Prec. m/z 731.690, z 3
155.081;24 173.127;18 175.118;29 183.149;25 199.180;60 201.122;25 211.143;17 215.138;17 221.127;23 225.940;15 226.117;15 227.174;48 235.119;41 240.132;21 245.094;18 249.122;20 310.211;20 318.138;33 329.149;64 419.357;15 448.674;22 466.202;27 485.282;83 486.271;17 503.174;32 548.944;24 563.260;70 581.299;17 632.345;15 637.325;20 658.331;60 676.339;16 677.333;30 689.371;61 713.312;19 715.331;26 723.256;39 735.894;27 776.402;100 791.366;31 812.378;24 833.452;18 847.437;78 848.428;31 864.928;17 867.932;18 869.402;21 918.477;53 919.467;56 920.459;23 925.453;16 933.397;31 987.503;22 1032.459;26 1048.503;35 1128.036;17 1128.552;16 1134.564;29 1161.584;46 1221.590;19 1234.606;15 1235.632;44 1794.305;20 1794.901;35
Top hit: YGPM(ox)EEPLVIEKDLPHYF
Certainty: confident, 99%
Mods: oxidation on M4
Molecular formula: C103H149N21O30S
Theoretical neutral mass: 2192.0500 Da
Share of listed intensity explained: 33%
Cleavages seen: 13 of 17
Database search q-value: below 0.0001
Protein match: Phospholipid hydroperoxide glutathione peroxidase GPX4 (GPX4, P36969)
Taxon: Homo sapiens
Observed mass: 2192.048 Da
Interpreted peaks: y2 +YF = 329.149, y3 +H = 466.202, y4 +P = 563.260, y5 +L = 676.339, y6 +D = 791.366, y7 +K = 919.467, y8 +E = 1048.503, y9 +I = 1161.584, y9++ = 581.299, y12++ +PLV = 735.894, y14++ +EE = 864.928, y17+++ +GPM(ox) = 677.333, b3 +YGP = 318.138, b6 +M(ox)EE = 723.256, b8 +PL = 933.397, b9 +V = 1032.459, b8-CH4SO = 869.402, internal-PLV = 310.211, internal-PM(ox)EE = 503.174, internal-PM(ox)EEPL = 713.312

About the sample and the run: Organism of origin: Homo sapiens. The sample: strain: HEK293; material: cell lysate; extract: GFP-Trap affinity pull-down. Proteolysis was carried out with trypsin. Fragmentation: HCD; instrument: Q Exactive HF-X.